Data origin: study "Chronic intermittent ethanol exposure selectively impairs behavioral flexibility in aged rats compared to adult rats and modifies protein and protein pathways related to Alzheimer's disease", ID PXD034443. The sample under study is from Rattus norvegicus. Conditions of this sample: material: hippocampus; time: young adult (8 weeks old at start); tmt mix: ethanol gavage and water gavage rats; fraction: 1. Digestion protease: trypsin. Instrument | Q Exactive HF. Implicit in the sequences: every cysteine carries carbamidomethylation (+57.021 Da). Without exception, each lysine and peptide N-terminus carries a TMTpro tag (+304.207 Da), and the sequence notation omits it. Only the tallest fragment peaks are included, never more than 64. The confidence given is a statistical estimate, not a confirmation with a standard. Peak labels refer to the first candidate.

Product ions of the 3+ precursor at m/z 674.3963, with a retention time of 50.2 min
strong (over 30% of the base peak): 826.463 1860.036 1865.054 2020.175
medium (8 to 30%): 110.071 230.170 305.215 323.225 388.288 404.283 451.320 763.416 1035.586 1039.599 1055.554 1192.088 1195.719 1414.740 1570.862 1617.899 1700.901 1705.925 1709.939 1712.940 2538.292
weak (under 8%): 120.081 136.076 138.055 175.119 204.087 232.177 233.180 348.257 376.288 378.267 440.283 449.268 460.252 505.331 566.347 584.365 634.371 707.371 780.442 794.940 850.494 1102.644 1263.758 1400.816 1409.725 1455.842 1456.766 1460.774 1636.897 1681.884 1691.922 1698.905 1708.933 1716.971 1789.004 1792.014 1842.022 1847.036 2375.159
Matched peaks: y(1) +K at 451.320, y(2) +D at 566.347, y(4) +PY at 826.463, y(8) at 1617.899, b(1) +V at 404.283, b(2) +T at 505.331, b(3) +E at 634.371, b(4) +E at 763.416, b(5) +K at 1195.719, b(7) +PY at 1455.842, b(8) +D at 1570.862, a(1) at 376.288, imm. Y at 136.076, intact tag at 305.215
Top candidate: VTEEKPYDK
Posterior probability: 99%
Modified residues: only the fixed ones; Error: +0.4 ppm; Explained intensity: 20%; Bonds covered: 7 of 8; Residues whose order the peaks leave open: P6-Y7